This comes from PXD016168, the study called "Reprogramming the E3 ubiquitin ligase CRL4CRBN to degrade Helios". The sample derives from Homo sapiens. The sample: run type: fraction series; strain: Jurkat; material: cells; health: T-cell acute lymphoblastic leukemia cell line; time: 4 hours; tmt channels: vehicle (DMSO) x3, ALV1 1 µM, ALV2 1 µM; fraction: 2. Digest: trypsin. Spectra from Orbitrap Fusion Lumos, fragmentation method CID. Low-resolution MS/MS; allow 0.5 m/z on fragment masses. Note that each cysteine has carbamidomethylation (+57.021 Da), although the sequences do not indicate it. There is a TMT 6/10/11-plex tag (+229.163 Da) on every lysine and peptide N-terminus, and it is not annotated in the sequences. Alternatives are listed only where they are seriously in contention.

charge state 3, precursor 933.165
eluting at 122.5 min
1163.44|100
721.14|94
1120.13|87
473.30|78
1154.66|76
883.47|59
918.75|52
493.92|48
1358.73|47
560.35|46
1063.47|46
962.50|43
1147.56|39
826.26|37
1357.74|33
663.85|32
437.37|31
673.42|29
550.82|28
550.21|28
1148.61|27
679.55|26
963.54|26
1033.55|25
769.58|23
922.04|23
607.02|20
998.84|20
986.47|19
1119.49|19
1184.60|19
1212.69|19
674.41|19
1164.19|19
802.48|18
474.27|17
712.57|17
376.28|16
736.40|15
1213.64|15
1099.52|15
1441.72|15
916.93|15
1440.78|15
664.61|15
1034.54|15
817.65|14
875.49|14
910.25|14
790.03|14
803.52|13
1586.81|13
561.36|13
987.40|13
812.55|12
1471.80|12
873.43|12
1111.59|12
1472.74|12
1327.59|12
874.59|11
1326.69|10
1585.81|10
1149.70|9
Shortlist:
  TSSACHILINNPINACELSPK, probability 0.99
Modifications: only the fixed ones | Elemental formula: C114[13C]8H203N31[15N]2O37S2 | Explained intensity: 70% | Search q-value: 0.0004 | Protein: Centriolar coiled-coil protein of 110 kDa (CCP110, O43303) | Location: 382-402 | Species: Homo sapiens
Peak labels:
1163.44: b19++
721.14: b11++
473.30: y2
918.75: b15++
493.92: b7++
560.35: y3
1063.47: b17++
962.50: y6
1147.56: y8
826.26: b13++
1357.74: y10
663.85: b10++
437.37: b6++
673.42: y4
550.21: b8++
1148.61: y8 isotope
679.55: y10++
963.54: y6 isotope
1033.55: y7
769.58: b12++
607.02: b9++
998.84: b16++
986.47: b7
1119.49: b18++
1184.60: a9
1212.69: b9
802.48: y5
474.27: y2 isotope
376.28: y1
736.40: b5 or y11++
1213.64: b9 isotope
1099.52: b8
1441.72: b11 isotope
1440.78: b11
1034.54: y7 isotope
561.36: y3 isotope
987.40: b7 isotope
1471.80: y11
873.43: b6
1111.59: y17++
1472.74: y11 isotope
1326.69: b10
1585.81: y12